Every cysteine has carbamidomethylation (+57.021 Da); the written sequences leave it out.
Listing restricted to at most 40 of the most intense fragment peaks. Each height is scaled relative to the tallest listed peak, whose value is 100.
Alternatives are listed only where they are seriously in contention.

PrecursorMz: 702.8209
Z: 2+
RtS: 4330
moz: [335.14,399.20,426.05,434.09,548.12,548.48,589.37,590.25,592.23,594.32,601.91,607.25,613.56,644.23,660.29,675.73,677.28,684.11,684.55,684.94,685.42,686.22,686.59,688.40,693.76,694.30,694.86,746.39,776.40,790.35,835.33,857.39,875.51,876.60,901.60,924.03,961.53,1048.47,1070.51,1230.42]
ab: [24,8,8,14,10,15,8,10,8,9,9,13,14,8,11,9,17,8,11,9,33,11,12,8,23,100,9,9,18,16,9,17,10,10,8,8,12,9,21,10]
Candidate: AGVEEELENVCR
How sure: 99%
Molecular formula: C56H93N17O23S
Matched intensity: 46%
Backbone bonds with an ion: 8 of 11
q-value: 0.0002
Protein: Uncharacterized protein (AB1Y20_017665, A0AB34JL73)
Measured neutral mass: 1403.627 Da
Matched peaks: 335.14 is y2+; 434.09 is y3+; 548.12 is y4+; 589.37 is y9++; 660.29 is y5-NH3+; 677.28 is y5+; 694.30 is p-H2O++; 790.35 is y6+; 857.39 is b8+; 901.60 is y7-H2O+; 1048.47 is y8+; 1070.51 is b10+; 1230.42 is b11+

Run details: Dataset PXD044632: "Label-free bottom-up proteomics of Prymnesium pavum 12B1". The analysed material came from Prymnesium parvum. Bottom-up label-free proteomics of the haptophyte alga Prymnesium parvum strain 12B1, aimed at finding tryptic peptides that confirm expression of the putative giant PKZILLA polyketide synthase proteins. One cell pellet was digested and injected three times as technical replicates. Proteins were proteolysed with trypsin. The spectra come from Orbitrap Fusion, and fragmentation was by CID. Fragment masses are of low resolution, good to about 0.5 m/z.